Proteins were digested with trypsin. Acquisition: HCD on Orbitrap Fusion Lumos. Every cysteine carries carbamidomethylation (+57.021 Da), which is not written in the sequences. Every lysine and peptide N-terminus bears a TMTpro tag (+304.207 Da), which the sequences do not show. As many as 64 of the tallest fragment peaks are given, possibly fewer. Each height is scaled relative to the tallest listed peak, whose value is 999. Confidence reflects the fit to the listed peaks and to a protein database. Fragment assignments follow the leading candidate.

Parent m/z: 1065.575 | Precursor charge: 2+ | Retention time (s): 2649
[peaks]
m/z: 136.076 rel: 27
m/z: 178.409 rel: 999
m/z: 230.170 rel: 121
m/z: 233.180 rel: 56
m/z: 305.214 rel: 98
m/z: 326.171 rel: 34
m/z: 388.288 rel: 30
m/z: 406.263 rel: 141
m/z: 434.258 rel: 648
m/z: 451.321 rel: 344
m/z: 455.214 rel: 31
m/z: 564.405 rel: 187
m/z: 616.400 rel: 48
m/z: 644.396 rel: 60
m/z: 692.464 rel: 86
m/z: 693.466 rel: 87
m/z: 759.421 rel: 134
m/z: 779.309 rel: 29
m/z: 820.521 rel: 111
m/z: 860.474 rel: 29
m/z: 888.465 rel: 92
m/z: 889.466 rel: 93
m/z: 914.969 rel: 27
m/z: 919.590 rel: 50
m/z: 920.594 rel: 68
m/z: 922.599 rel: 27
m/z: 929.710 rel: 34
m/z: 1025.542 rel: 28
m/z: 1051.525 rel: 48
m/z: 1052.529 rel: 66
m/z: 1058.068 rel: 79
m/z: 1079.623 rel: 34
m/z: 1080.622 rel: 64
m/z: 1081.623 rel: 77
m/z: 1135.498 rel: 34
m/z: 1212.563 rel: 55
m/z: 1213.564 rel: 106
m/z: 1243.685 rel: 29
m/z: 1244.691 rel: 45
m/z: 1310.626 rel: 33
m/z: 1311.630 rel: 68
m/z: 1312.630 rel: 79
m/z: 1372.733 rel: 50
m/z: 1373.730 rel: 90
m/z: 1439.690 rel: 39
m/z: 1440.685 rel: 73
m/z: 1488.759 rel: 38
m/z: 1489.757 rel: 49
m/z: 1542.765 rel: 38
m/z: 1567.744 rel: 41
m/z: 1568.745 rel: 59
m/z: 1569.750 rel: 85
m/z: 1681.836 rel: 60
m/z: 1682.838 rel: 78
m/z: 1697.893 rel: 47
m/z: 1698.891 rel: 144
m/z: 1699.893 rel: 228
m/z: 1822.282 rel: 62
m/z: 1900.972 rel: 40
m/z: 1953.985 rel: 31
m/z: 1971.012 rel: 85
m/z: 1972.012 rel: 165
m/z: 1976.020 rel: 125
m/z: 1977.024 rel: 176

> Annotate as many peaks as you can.
imm(Y) 136.076; whole tag 305.214; PID internal 326.171; a1 406.263; b1 434.258; y1 451.321; PIDE internal 455.214; y2 564.405; a3 616.400; b3 644.396; y3 692.464; b4 759.421; y4 820.521; a5 860.474; b5 888.465; b5 13C 889.466; y5 919.590; b6 1051.525; y6 1079.623; b8 1310.626

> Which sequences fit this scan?
EPIDEYCVQQLK (prob. 99%)